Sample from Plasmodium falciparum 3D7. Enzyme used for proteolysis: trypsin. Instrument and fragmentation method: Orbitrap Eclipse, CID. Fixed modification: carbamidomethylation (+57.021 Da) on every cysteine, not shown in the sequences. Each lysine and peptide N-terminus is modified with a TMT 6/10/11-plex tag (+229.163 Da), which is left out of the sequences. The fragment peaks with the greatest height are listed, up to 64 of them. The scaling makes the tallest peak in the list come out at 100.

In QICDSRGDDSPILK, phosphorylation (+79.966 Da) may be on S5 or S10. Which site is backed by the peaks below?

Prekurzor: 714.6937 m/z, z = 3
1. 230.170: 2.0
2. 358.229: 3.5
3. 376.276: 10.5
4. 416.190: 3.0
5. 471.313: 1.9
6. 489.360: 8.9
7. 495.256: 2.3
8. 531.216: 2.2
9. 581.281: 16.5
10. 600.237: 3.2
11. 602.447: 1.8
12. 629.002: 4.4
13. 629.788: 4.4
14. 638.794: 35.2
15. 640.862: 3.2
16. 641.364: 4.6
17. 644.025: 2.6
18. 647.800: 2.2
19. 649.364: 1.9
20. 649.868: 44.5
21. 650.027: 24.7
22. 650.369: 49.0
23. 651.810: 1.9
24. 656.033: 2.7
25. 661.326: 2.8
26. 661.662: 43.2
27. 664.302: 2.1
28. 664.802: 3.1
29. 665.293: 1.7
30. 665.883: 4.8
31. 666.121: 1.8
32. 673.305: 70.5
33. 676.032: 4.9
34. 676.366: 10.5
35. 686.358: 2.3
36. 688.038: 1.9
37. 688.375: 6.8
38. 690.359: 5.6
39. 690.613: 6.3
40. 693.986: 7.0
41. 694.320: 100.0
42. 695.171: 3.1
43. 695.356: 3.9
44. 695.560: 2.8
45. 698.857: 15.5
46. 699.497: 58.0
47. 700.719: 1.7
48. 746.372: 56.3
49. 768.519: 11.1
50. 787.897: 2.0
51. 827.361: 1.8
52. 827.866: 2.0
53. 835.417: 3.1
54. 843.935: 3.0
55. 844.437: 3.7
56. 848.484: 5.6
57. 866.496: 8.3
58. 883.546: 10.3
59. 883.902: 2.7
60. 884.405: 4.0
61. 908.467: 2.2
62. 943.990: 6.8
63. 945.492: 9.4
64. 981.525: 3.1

Site = S10; peptide = QICDSRGDDS[Phospho]PILK. b8^2 at 581.281, b9^2 at 638.794 and y5 at 866.496: consistent with S10, not with S5.

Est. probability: 99%
Peak annotations:
376.276: y1
489.360: y2
602.447: y3
699.497: y4
866.496: y5
981.525: y6
698.857: y10^2
358.229: b1
471.313: b2
746.372: b4
495.256: b6^2
581.281: b8^2
638.794: b9^2
827.361: b12^2
883.902: b13^2
768.519: y5-H3PO4
848.484: y5-H2O
883.546: y6-H3PO4
649.868: y10-H3PO4^2
827.866: y12-NH3^2
843.935: y13-H3PO4^2
629.788: b9-H2O^2
673.305: b10-H3PO4^2
416.190: int(DSRG)
230.170: cleaved tag
650.369: y10-H3PO4^2 13C
844.437: y13-H3PO4^2 13C
884.405: b13^2 13C